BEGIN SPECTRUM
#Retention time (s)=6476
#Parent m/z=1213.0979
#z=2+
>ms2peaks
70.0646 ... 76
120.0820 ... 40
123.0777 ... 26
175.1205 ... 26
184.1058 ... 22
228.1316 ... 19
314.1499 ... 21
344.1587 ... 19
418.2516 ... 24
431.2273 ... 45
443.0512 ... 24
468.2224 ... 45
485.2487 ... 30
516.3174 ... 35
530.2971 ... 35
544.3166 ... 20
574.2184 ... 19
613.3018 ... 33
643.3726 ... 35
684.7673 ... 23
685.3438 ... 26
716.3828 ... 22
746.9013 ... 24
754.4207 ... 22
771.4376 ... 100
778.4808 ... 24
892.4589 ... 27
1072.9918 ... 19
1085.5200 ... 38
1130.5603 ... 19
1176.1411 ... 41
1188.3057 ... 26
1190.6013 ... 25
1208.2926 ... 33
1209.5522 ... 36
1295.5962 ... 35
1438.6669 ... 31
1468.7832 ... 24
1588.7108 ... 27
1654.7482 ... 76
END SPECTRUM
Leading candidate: LPSFVVQPFDPTSYYAQFYR (confidence 90%)
Modifications: none | Chemical formula: C118H161N25O31 | Intensity explained: 52% | Bonds covered: 7 of 19 | Source protein: GBF-interacting protein 1 N-terminal domain-containing protein (L484_004857, W9QMQ8)
Explained peaks: 771.4376 b7 | 70.0646 immonium P | 1654.7482 y13 | 431.2273 int. PSFV | 468.2224 y3-NH3 | 120.0820 immonium F | 643.3726 b6 | 530.2971 int. PSFVV | 516.3174 a5 | 1295.5962 y10 | 613.3018 y4 | 485.2487 y3 | 175.1205 y1 | 754.4207 b7-NH3 | 544.3166 b5 | 228.1316 int. VQ

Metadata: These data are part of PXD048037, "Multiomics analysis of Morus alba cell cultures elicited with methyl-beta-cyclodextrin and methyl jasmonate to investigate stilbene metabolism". Organism of origin: Morus alba. Sample conditions: material: suspension culture cells; extract: total protein, phenol extraction, tryptic digest. Proteins were digested with trypsin. Instrument: 6550 iFunnel Q-TOF LC/MS; fragmentation: CID.